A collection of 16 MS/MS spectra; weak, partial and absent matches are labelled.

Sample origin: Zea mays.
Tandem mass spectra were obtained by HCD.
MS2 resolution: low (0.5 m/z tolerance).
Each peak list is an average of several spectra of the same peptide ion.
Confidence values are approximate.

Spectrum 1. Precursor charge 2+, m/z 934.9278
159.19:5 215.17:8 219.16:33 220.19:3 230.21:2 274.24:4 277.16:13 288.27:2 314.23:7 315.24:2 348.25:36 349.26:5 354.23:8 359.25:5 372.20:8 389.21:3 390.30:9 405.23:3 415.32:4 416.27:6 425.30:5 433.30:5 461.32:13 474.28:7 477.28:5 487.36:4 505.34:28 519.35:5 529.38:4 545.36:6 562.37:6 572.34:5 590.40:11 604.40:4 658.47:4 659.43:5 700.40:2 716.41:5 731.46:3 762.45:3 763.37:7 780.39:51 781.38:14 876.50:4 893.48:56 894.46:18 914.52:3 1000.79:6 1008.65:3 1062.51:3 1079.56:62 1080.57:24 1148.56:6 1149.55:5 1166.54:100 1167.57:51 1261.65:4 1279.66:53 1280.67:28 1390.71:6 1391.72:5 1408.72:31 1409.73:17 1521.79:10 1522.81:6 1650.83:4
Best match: AFELELSWIC(cam)DESNR
Chance of being right: 99%
Also possible: none in contention
Chemical formula: C81H121N21O28S; Bonds covered: 9 of 14
Assignments: immonium W (159.19) | b2 (219.16) | b3 (348.25) | y3-NH3 (359.25) | a4 (433.30) | b4 (461.32) | y4-H2O (487.36) | y4 (505.34) | a5 (562.37) | b5-H2O (572.34) | b5 (590.40) | y6-NH3 (763.37) | y6 (780.39) | y6 M+1 (781.38) | y7-NH3 (876.50) | y7 (893.48) | y7 M+1 (894.46) | y8-NH3 (1062.51) | y8 (1079.56) | y8 M+1 (1080.57) | y9-H2O (1148.56) | y9 (1166.54) | y9 M+1 (1167.57) | y10-H2O (1261.65) | y10 (1279.66) | y10 M+1 (1280.67) | y11-H2O (1390.71) | y11 (1408.72) | y11 M+1 (1409.73) | y12 (1521.79) | y12 M+1 (1522.81) | y13 (1650.83)

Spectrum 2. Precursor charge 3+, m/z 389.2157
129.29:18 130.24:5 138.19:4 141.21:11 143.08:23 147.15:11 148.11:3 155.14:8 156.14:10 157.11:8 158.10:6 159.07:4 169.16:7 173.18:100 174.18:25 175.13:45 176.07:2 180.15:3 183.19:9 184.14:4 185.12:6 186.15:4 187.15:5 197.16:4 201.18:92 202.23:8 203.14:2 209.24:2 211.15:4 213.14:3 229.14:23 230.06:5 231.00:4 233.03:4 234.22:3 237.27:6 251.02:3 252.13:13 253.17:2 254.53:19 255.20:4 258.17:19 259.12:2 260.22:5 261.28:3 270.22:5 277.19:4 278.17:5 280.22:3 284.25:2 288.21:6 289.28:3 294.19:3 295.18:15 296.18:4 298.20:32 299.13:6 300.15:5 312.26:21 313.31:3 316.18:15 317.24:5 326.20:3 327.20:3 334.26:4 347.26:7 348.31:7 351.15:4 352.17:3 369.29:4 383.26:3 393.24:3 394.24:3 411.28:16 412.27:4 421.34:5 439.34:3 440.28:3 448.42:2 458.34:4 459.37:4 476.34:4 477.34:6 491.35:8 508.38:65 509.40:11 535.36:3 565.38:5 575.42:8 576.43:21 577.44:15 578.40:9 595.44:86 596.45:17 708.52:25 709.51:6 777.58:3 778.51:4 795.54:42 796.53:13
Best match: AADLSISPVHR
Chance of being right: 99%
Also possible: none in contention
Chemical formula: C50H84N16O16; Bonds covered: 9 of 10
Assignments: b2 (143.08) | y1 (175.13) | b3 (258.17) | y2-NH3 (295.18) | y5++ (298.20) | y2 (312.26) | y3 (411.28) | y3 M+1 (412.27) | b5 (458.34) | y4 (508.38) | y4 M+1 (509.40) | y5 (595.44) | y5 M+1 (596.45) | y6 (708.52) | y6 M+1 (709.51) | y7 (795.54) | y7 M+1 (796.53)

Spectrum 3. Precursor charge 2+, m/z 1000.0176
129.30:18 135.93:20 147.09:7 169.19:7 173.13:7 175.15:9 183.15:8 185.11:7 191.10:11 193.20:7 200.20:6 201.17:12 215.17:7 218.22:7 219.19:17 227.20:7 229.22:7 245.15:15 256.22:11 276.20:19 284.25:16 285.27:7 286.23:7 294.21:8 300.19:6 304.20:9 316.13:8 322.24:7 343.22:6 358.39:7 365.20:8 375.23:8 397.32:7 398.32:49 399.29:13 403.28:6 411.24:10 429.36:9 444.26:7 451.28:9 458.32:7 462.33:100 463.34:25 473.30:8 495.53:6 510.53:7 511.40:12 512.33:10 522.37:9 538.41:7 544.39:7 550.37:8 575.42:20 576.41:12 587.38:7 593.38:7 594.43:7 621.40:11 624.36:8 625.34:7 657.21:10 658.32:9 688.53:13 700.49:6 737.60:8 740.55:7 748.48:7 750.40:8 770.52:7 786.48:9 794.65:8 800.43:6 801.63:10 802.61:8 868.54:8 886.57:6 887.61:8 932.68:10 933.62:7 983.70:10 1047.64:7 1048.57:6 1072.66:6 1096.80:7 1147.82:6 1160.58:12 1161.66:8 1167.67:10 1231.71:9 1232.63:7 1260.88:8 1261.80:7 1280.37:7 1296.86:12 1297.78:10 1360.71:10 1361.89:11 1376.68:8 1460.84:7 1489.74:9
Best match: AFGYTVEALDMLLLPM(ox)AK
Chance of being right: 99%
Also possible: none in contention
Chemical formula: C92H147N19O26S2; Bonds covered: 14 of 17
Assignments: y1 (147.09) | a2 (191.10) | y2-H2O (200.20) | b2-H2O or y2-NH3 (201.17) | y2 (218.22) | b2 (219.19) | b3 (276.20) | y3 (365.20) | a4 (411.24) | y4-H2O (444.26) | y4 (462.33) | y4 M+1 (463.34) | b5-H2O (522.37) | y5 (575.42) | b6-H2O (621.40) | y6 (688.53) | a7 (740.55) | b7-H2O (750.40) | y7 (801.63) | y8 (932.68) | y8 M+1 (933.62) | y9 (1047.64) | y10 (1160.58) | y10 M+1 (1161.66) | y11 (1231.71) | y11 M+1 (1232.63) | y12 (1360.71) | y12 M+1 (1361.89)

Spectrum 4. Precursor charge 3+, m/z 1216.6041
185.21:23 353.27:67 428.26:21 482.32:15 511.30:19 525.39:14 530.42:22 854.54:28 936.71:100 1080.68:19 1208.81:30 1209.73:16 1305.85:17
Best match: APIAVGDALPDGQLGW(ox)FDEN(deam)DQLQQVSVHALAAGK
Chance of being right: 15%
Also possible: APIAVGDALPDGQLGW(ox)FDENDQLQ(deam)QVSVHALAAGK, 15%; APIAVGDALPDGQ(deam)LGW(ox)FDENDQLQQVSVHALAAGK, 10%; APIAVGDALPDGQLGW(ox)FDENDQ(deam)LQQVSVHALAAGK, 10%; something else, 50%
The doubt is over which residue is modified.
Assignments, assuming the first: b4 (353.27) | y6 (530.42) | y11 (1080.68) | y12 (1208.81) | y12 M+1 (1209.73) | y24-H2O++ (1305.85)

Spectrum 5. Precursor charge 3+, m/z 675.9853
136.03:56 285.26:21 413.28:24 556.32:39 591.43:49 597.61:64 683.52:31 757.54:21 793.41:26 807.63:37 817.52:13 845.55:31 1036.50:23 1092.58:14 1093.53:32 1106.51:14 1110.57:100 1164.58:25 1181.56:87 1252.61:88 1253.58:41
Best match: AFHGTFIAAGGYDREDGNK
Chance of being right: 90%
Also possible: none in contention
Chemical formula: C89H128N26O29; Bonds covered: 6 of 18
Assignments: immonium Y (136.03) | b4 (413.28) | y11++ (591.43) | b12++ (597.61) | y13++ (683.52) | y15++ (807.63) | a8 (817.52) | b8 (845.55) | y9-NH3 (1036.50) | y10-H2O (1092.58) | y10-NH3 (1093.53) | y10 (1110.57) | y11-NH3 (1164.58) | y11 (1181.56) | y12 (1252.61) | y12 M+1 (1253.58)

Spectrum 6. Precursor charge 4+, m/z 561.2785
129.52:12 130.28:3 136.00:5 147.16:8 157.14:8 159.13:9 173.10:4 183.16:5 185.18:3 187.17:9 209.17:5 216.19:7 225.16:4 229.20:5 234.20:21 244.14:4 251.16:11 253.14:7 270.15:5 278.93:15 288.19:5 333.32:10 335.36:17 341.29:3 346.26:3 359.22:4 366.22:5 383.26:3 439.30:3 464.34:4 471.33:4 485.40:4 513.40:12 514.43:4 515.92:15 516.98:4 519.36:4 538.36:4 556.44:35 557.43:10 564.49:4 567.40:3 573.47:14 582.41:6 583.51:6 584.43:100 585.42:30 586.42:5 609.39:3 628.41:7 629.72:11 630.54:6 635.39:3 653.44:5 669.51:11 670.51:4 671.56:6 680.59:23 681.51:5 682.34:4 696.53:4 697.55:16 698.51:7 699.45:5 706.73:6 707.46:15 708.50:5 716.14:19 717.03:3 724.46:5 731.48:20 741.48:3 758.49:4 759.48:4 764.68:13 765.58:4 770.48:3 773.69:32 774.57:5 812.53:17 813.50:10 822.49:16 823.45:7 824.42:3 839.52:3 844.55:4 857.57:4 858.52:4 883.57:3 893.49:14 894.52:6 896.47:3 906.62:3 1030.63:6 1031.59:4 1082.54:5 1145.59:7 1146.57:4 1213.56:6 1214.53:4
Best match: AIRDGAIDATIDHAN(deam)GWMVSK
Chance of being right: 99%
Also possible: none in contention
Chemical formula: C96H152N28O32S; Bonds covered: 17 of 20
Assignments: y1 (147.16) | a2 (157.14) | immonium W (159.13) | b2 (185.18) | y2-H2O (216.19) | y2 (234.20) | y3 (333.32) | b3 (341.29) | b4-NH3 (439.30) | y4 (464.34) | b5 (513.40) | b5 M+1 (514.43) | y9++ or y14+++ (515.92) | b6-NH3 (567.40) | y10++ (573.47) | b6 (584.43) | b6 M+1 (585.42) | y11++ (629.72) | a7 (669.51) | y12++ (680.59) | b7 (697.55) | b7 M+1 (698.51) | y6 (707.46) | y6 M+1 (708.50) | y13++ (716.14) | y14-H2O++ (764.68) | y14++ (773.69) | b8 (812.53) | b8 M+1 (813.50) | y7 (822.49) | y7 M+1 (823.45) | b9 (883.57) | y8 (893.49) | y8 M+1 (894.52) | y9 (1030.63) | y9 M+1 (1031.59) | y10 (1145.59) | y10 M+1 (1146.57)

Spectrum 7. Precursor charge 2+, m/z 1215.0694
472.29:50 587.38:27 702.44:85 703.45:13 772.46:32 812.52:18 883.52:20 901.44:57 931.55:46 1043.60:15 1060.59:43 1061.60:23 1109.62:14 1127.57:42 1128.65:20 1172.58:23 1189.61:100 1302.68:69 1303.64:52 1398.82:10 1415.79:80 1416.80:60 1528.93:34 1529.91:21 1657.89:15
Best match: DPTASDGQEILIEETEPNQQSK
Chance of being right: 90%
Also possible: none in contention
Chemical formula: C100H161N27O43; Bonds covered: 8 of 21
Assignments: b5 (472.29) | b6 or y5-NH3 (587.38) | b8 (772.46) | y7-H2O (812.52) | b9-H2O (883.52) | b9 (901.44) | y8 (931.55) | y9-NH3 (1043.60) | y9 (1060.59) | y9 M+1 (1061.60) | b11-H2O (1109.62) | b11 (1127.57) | b11 M+1 (1128.65) | y10-NH3 (1172.58) | y10 (1189.61) | y11 (1302.68) | y11 M+1 (1303.64) | y12-NH3 (1398.82) | y12 (1415.79) | y12 M+1 (1416.80) | y13 (1528.93) | y13 M+1 (1529.91) | y14 (1657.89)

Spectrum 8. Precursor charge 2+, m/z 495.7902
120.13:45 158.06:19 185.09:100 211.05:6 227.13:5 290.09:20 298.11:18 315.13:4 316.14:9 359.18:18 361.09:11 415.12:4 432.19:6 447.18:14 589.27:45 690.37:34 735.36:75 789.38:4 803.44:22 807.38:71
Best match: AIAFAASAIR
Chance of being right: 90%
Also possible: none in contention
Chemical formula: C45H75N13O12; Bonds covered: 3 of 9
Assignments: immonium F (120.13) | y1-NH3 (158.06) | b2 (185.09) | y3 (359.18) | y7 (735.36) | y8-NH3 (789.38)

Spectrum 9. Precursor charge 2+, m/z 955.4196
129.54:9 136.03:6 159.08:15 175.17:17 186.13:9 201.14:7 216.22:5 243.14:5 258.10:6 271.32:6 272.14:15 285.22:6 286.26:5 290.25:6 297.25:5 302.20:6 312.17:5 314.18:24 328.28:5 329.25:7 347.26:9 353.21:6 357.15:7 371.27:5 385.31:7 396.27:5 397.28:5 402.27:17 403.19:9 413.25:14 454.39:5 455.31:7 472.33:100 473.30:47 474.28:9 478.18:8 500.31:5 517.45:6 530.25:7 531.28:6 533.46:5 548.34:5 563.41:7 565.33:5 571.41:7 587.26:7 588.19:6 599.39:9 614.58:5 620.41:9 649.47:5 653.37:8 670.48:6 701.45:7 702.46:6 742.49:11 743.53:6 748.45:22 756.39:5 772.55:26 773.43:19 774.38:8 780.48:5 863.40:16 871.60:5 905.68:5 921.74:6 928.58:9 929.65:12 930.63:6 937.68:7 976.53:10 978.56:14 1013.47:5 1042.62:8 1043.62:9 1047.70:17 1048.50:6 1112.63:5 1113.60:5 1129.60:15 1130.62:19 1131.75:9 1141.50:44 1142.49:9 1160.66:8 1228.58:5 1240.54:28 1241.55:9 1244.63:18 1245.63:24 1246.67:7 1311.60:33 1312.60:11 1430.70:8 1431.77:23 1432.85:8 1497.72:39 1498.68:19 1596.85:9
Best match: ANQVWAVYDDQGC(cam)MPR
Chance of being right: 99%
Also possible: none in contention
Chemical formula: C81H120N24O26S2; Bonds covered: 13 of 15
Assignments: immonium Y (136.03) | immonium W (159.08) | y1 (175.17) | b2 (186.13) | y2 (272.14) | b3-NH3 (297.25) | b3 (314.18) | b4-NH3 (396.27) | b4 (413.25) | y4 (563.41) | b5 (599.39) | y5 (620.41) | b6-NH3 (653.37) | b6 (670.48) | y6 (748.45) | y7 (863.40) | y8 (978.56) | y9 (1141.50) | y9 M+1 (1142.49) | y10 (1240.54) | y10 M+1 (1241.55) | y11 (1311.60) | y11 M+1 (1312.60) | y12 (1497.72) | y12 M+1 (1498.68) | y13 (1596.85)

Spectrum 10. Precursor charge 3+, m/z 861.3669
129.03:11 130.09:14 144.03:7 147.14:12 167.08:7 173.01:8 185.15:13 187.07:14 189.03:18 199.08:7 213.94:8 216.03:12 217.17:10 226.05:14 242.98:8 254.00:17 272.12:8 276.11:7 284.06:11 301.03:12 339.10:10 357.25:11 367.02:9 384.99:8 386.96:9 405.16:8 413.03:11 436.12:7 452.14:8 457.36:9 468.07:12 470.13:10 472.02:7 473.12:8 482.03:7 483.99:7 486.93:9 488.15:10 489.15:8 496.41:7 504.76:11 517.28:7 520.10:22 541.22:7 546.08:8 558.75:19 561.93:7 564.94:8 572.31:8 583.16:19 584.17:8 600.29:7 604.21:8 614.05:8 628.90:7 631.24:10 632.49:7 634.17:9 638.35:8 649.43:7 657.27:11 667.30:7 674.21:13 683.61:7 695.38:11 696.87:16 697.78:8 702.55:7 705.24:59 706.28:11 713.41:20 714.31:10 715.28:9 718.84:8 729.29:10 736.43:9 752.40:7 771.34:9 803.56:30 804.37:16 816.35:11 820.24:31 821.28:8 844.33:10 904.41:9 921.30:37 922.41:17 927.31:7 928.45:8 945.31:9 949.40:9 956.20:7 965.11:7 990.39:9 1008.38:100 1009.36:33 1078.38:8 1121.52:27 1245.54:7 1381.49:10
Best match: DTPSSITNESENGEISTDGQDEEK
Chance of being right: 99%
Also possible: none in contention
Chemical formula: C101H160N28O51; Bonds covered: 13 of 23
Assignments: y1-H2O (129.03) | y1 (147.14) | a2 (189.03) | b2-H2O (199.08) | y2 (276.11) | y3 (405.16) | b5-H2O (470.13) | b5 (488.15) | y9++ (504.76) | y4 (520.10) | b6-H2O (583.16) | b6-H2O M+1 (584.17) | y5-NH3 (631.24) | b12++ (638.35) | y6 (705.24) | y6 M+1 (706.28) | b8 (816.35) | y7 (820.24) | y7 M+1 (821.28) | y8 (921.30) | y8 M+1 (922.41) | b9-H2O (927.31) | b9 (945.31) | y9 (1008.38) | y9 M+1 (1009.36) | y10 (1121.52)

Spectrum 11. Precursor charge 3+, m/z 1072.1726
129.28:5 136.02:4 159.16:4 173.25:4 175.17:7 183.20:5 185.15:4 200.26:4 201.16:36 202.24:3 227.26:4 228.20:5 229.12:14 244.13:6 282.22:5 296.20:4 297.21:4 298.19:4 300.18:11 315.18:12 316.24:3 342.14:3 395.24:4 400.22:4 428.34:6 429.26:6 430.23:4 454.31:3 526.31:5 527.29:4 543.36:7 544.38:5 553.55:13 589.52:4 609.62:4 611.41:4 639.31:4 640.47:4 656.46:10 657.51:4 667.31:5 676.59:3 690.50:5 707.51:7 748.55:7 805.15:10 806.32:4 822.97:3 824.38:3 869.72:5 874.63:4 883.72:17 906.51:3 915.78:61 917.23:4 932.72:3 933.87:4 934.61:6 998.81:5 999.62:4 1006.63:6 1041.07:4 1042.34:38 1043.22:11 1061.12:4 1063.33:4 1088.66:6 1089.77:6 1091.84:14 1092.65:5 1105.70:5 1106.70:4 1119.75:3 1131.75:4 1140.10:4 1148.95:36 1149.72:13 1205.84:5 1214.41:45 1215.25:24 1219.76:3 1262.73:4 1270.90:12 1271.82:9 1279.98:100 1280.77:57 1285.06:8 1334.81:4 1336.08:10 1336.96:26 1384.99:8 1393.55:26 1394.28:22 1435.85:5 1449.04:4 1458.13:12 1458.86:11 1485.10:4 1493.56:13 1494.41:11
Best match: DIAENIMMNVSEEELYN(deam)LPTAEYVNRR
Chance of being right: 95%
Also possible: none in contention
Chemical formula: C137H216N36O49S2; Bonds covered: 14 of 26
Assignments: immonium Y (136.02) | y1 (175.17) | a2 (201.16) | b2 (229.12) | b3-H2O (282.22) | b3 (300.18) | b5 (543.36) | y9++ (553.55) | b6-NH3 (639.31) | b6 (656.46) | b6 M+1 (657.51) | y5 (707.51) | y15++ (934.61) | y17++ (1042.34) | y18++ (1091.84) | y9 (1105.70) | y9 M+1 (1106.70) | y19++ (1148.95) | y20++ (1214.41) | y21++ (1279.98) | b23++ (1336.08) | y22++ (1336.96) | y23++ (1393.55) | y24++ (1458.13) | y25++ (1493.56)

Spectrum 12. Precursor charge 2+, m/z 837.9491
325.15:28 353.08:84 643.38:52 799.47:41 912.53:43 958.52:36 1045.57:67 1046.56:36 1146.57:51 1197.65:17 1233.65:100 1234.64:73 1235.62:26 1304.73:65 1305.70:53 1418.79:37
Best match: EQLASTSSLDLLLER
Chance of being right: 90%
Also possible: none in contention
Chemical formula: C71H123N19O27; Bonds covered: 6 of 14
Assignments: b3-H2O (353.08) | y5 (643.38) | y8 (958.52) | y9 (1045.57) | y9 M+1 (1046.56) | y10 (1146.57) | y11 (1233.65) | y11 M+1 (1234.64) | y12 (1304.73) | y12 M+1 (1305.70)

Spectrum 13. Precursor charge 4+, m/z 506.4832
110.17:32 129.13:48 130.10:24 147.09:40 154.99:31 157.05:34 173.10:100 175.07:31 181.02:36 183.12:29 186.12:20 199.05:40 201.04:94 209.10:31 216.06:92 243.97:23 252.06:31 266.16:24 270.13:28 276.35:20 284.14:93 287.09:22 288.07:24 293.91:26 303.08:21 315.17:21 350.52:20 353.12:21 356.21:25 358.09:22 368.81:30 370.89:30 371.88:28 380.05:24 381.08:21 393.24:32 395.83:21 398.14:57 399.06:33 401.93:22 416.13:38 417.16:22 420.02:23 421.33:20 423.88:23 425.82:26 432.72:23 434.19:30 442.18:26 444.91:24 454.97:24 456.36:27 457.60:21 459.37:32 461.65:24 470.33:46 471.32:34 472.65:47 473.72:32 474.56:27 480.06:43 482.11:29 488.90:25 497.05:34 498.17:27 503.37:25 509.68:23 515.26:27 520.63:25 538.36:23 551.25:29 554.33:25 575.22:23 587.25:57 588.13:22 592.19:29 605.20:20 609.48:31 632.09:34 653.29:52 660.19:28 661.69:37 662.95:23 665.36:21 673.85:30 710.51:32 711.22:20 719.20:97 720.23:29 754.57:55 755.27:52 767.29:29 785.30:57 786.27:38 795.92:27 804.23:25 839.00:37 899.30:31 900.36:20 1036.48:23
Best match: AESQVAN(deam)SQAHNPTSTDHK
Chance of being right: 85%
Also possible: AESQVANSQ(deam)AHNPTSTDHK, 5%
The doubt is over which residue is modified.
Chemical formula: C81H127N27O34; Bonds covered: 12 of 18
Assignments, assuming the first: immonium H (110.17) | y1 (147.09) | a2 (173.10) | b2 (201.04) | y2-H2O (266.16) | y2 (284.14) | b3 (288.07) | b4-H2O (398.14) | b4 (416.13) | y13+++ (480.06) | b5 (515.26) | y5 (587.25) | y5 M+1 (588.13) | y12++ (661.69) | y13++ or b14++ (719.20) | y14++ (755.27) | y7-H2O (767.29) | y7 (785.30) | y8 (899.30) | y8 M+1 (900.36) | y9 (1036.48)

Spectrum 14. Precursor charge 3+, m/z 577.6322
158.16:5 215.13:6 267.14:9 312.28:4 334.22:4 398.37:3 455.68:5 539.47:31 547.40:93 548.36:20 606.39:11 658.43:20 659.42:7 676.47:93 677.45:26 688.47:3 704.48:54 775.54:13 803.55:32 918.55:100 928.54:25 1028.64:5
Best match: DRGYLVVDHELATSR
Chance of being right: 90%
Also possible: none in contention
Chemical formula: C74H119N23O25; Bonds covered: 6 of 14
Assignments: y1-NH3 (158.16) | b3-NH3 (312.28) | y7-H2O++ (398.37) | y8-H2O++ (455.68) | y14+++ (539.47) | y5 (547.40) | y5 M+1 (548.36) | y6-H2O (658.43) | y6 (676.47) | y6 M+1 (677.45) | b6 (704.48) | a7 (775.54) | b7 (803.55) | b8 (918.55) | y8 (928.54)

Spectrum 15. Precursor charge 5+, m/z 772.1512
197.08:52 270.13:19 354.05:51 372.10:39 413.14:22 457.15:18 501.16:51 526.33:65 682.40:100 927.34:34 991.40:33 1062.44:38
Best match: EIEEIGEN(deam)KGPDFTSEPSVESSIQNNVEDSSSHHK
Chance of being right: 15%
Also possible: EIEEIGENKGPDFTSEPSVESSIQN(deam)NVEDSSSHHK, 15%; EIEEIGENKGPDFTSEPSVESSIQNN(deam)VEDSSSHHK, 15%; EIEEIGENKGPDFTSEPSVESSIQ(deam)NNVEDSSSHHK, 10%; something else, 45%
The doubt is over which residue is modified.
Assignments, assuming the first: b3-H2O (354.05) | b3 (372.10) | b4 (501.16) | y6 (682.40)

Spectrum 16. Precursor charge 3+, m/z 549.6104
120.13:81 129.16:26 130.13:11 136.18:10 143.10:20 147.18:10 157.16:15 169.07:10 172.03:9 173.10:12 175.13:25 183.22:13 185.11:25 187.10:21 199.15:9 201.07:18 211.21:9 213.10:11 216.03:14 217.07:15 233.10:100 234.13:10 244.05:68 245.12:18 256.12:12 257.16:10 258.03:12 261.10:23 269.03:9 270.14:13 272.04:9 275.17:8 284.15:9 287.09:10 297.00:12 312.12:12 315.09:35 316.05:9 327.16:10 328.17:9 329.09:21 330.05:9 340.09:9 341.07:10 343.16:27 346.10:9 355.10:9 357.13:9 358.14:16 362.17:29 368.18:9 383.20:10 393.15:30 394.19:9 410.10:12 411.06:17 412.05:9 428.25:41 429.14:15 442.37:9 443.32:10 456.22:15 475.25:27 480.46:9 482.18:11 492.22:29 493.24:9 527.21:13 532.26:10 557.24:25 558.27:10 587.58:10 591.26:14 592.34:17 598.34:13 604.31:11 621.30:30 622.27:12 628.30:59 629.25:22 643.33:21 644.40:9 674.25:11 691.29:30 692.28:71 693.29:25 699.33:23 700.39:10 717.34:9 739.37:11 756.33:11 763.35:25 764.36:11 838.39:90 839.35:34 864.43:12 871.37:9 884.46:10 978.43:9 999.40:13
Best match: AGDVLAAANTAAEVAM(ox)R
Chance of being right: 99%
Also possible: none in contention
Chemical formula: C67H115N21O25S; Bonds covered: 13 of 16
Assignments: y1 (175.13) | a3 (216.03) | b3 (244.05) | b4 (343.16) | y3 (393.15) | y3 M+1 (394.19) | a5 (428.25) | b5 (456.22) | y4-NH3 (475.25) | y4 (492.22) | y4 M+1 (493.24) | b6 (527.21) | b7 (598.34) | y5 (621.30) | y5 M+1 (622.27) | b14++ (628.30) | y6 (692.28) | y6 M+1 (693.29) | y7 (763.35) | y7 M+1 (764.36) | y8 (864.43) | b10 (884.46) | y9 (978.43)